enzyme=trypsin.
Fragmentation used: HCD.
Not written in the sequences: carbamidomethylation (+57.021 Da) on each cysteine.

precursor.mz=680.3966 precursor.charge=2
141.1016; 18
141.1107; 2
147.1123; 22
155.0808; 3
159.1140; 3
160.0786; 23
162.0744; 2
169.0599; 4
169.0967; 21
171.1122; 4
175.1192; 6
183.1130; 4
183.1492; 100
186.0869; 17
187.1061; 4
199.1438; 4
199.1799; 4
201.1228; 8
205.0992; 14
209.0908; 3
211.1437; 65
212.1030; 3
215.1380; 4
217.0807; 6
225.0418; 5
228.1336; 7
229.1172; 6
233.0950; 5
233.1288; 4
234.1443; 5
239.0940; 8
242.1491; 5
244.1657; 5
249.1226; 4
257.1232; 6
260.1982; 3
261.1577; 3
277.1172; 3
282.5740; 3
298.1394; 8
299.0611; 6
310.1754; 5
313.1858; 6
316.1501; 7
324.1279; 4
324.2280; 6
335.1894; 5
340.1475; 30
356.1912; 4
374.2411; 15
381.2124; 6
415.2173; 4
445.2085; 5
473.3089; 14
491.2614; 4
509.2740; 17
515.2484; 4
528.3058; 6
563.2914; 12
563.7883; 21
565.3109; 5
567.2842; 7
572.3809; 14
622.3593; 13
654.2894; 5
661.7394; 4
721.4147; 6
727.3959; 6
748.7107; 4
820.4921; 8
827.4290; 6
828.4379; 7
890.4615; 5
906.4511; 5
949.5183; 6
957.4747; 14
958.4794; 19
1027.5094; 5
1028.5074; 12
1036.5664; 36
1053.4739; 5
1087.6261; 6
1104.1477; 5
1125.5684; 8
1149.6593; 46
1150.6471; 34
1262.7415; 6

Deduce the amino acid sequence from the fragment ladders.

Precursor m/z 680.3966 at 2+ works out to 1358.779 Da neutral mass.

In the y series, reading runs from the C-terminus and begins at water plus a proton (19.018):
y1 147.1123: +128.0945 = K
y2 310.1754: +163.0631 = Y
y3 381.2124: +71.0370 = A
y4 509.2740: +128.0616 = Q
y5 622.3593: +113.0853 = L/I
y6 721.4147: +99.0554 = V
y7 820.4921: +99.0774 = V
y9 1036.5664: +216.0743 = tentatively D + T, or E + S, order unknown
y10 1149.6593: +113.0929 = L/I
y11 1262.7415: +113.0822 = L/I
Last y ion to whole peptide (MH+): 97.04 = P

We read the b series from the N-terminus, starting from a proton (1.007):
b2 211.1437: +210.1364 = tentatively L/I + P, order unknown
b3 324.2280: +113.0843 = L/I

From these steps alone: PLL<gap 216.0743>VVLQAYK. Each L may be isoleucine.

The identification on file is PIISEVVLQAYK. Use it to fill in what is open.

SE weighs 216.075, for the gap of 216.0743.
Whole peptide: calculated 1358.781 Da, measured 1358.779.

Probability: 99%
Assigned peaks: 183.1492 (a2); 211.1437 (b2); 1149.6593 (y10); 1036.5664 (y9); 147.1123 (y1); 509.2740 (y4); 622.3593 (y5); 298.1394 (internal-SEV-18); 820.4921 (y7); 316.1501 (internal-SEV); 381.2124 (y3); 324.2280 (b3); 721.4147 (y6); 313.1858 (internal-LQA); 1262.7415 (y11); 310.1754 (y2); 491.2614 (y4-18); 415.2173 (internal-SEVV)